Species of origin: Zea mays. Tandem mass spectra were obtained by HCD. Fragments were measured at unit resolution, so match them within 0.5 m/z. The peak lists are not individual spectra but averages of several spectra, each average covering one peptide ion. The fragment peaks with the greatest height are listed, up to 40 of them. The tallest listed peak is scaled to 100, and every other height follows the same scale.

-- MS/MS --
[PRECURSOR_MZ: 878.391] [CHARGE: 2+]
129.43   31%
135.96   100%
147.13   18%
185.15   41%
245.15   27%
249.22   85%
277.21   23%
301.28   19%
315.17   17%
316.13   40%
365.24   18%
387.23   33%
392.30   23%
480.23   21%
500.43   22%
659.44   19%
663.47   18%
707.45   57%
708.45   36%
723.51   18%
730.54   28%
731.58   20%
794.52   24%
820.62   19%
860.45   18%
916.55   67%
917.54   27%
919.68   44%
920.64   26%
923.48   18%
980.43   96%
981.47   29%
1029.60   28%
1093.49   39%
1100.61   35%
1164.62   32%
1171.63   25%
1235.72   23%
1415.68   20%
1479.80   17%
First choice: YLN(+0.98)EAALGEANEDAM(+15.99)K, 0.99
Modified residues: deamidation on N3 and oxidation on M15
Formula: C73H114N18O30S
Explained intensity: 39%
Protein: Ribulose bisphosphate carboxylase/oxygenase activase, chloroplastic (RCA1, Q9ZT00)
Species: Zea mays
What each peak is:
- 147.13: y1
- 249.22: a2
- 277.21: b2
- 365.24: y3
- 392.30: b3
- 480.23: y4
- 663.47: b6
- 723.51: y6
- 794.52: y7
- 923.48: y8
- 980.43: y9
- 981.47: y9 isotope
- 1093.49: y10
- 1164.62: y11
- 1235.72: y12
- 1479.80: y14